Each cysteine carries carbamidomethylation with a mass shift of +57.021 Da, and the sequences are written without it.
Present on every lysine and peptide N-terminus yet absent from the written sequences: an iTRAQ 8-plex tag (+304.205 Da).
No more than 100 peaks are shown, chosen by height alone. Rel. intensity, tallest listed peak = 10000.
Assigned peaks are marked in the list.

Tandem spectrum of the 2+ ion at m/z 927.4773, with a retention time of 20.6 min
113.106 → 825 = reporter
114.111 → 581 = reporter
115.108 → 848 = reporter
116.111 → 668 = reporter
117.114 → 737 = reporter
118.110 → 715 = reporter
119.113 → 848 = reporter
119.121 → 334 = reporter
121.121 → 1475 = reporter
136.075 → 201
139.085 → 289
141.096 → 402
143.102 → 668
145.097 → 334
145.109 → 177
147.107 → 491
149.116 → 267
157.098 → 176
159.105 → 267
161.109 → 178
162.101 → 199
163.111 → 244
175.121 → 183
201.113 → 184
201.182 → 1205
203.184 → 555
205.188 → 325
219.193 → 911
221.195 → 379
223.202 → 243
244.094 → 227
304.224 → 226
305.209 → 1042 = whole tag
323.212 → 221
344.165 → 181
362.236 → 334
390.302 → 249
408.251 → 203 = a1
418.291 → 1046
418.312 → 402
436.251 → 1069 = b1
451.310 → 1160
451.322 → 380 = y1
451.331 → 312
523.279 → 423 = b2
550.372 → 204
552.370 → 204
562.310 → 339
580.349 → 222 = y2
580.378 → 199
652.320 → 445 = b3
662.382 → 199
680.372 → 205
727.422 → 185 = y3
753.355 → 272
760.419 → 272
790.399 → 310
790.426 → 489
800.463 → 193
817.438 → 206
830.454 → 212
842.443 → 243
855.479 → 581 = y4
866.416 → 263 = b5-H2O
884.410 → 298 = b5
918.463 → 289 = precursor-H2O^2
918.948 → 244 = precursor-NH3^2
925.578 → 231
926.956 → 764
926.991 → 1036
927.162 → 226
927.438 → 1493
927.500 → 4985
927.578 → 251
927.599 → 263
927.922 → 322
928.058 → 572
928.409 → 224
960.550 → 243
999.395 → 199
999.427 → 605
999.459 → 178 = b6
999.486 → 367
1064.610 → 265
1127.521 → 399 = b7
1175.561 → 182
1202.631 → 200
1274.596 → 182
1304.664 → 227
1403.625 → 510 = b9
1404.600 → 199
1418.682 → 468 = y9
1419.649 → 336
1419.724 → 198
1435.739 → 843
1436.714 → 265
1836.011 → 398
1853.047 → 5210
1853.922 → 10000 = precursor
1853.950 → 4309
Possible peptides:
* MSETMDQFEK (0.90)
Mods: only the fixed ones | Chemical formula: C65[13C]14H128N18[15N]2O26S2 | Error: +12.9 ppm | Cleavages seen: 8 of 9 | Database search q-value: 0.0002 | Precursor neutral mass: 1852.940 Da | Residues the ladder does not order: T4-M5

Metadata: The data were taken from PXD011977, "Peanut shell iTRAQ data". Sample species: Arachis hypogaea. Recorded for this sample: run type: fraction series; material: shell; extract: high-pH reversed-phase peptide fraction; itraq channels: mixed treatment conditions. Protease used: trypsin. The mass spectrometer used for acquisition was TripleTOF 5600.